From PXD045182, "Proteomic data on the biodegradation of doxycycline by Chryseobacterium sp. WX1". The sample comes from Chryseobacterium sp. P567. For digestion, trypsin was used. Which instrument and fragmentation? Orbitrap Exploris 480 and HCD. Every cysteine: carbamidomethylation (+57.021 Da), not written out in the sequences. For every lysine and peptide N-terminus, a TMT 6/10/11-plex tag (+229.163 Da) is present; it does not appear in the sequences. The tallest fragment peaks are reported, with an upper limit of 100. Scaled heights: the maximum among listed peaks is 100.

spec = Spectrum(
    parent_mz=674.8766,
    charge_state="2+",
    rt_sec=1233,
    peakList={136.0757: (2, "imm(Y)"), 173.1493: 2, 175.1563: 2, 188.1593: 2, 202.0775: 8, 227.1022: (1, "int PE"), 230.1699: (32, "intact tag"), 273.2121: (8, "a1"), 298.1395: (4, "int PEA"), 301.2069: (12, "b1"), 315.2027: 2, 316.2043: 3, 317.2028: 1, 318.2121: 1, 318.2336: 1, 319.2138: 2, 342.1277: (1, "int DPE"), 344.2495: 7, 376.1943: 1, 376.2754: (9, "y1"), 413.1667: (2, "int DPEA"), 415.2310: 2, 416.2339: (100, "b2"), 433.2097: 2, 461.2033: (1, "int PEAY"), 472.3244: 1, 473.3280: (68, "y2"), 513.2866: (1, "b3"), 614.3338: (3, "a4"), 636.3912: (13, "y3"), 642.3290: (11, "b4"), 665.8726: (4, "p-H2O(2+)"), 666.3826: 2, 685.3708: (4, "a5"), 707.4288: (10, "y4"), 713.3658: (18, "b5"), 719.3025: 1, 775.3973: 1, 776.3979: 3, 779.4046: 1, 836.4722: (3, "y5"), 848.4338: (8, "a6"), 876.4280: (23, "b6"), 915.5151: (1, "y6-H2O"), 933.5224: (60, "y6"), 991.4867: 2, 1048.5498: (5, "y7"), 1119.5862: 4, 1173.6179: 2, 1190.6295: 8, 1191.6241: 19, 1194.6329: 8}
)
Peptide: ADPEAYPK [99%]
Elemental formula: C56[13C]8H99N11[15N]2O18; Precursor mass error: -4.0 ppm; Cleavages seen: 7 of 7; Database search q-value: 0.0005; Order not fixed by the main ion series: none